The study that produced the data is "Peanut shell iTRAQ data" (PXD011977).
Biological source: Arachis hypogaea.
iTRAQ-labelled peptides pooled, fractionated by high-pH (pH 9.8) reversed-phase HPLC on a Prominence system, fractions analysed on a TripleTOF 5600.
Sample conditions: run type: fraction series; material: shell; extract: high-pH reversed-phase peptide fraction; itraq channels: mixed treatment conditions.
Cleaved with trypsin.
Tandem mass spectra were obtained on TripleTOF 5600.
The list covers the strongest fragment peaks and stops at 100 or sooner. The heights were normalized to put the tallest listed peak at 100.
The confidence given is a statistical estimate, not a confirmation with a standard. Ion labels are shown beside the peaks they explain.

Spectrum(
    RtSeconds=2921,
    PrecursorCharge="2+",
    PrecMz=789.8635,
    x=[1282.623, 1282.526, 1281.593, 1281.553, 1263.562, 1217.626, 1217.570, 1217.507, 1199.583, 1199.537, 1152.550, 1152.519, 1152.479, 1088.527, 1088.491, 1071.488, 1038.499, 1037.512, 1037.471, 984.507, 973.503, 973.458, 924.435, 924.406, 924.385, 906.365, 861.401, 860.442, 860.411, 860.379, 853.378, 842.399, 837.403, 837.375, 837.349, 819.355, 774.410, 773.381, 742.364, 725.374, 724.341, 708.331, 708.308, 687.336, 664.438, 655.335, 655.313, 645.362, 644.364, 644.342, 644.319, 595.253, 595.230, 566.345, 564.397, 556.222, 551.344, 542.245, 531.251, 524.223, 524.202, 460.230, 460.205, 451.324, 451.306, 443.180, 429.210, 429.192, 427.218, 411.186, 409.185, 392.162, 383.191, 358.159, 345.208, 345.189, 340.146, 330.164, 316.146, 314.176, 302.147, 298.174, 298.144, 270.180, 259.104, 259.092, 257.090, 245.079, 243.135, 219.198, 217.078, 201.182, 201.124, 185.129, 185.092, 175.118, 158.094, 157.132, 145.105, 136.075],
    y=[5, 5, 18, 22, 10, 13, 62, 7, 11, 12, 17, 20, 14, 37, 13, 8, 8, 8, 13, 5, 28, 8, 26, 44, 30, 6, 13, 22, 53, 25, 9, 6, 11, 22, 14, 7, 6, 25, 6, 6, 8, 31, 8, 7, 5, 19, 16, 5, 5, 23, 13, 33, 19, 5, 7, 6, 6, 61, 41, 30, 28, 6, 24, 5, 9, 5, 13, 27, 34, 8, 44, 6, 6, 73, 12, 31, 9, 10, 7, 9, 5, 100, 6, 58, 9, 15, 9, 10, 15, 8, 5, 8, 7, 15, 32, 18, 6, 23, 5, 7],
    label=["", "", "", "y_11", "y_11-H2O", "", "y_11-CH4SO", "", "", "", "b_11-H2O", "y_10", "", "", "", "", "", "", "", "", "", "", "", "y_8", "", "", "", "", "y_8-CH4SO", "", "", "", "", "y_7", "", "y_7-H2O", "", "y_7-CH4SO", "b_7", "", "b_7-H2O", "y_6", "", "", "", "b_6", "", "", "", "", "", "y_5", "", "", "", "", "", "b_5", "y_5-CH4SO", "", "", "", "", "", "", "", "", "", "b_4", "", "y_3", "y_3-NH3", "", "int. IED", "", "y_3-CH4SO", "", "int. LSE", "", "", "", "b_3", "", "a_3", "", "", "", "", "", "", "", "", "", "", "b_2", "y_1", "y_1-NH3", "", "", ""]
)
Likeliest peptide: [Acetyl]-AAIEDLSELADSM[Oxidation]R, probability 0.99
Elemental formula: C64H107N17O27S
Precursor error: -7.5 ppm
Matched intensity: 51%
Order taken from the database: A1-A2, A10-D11, S12-M13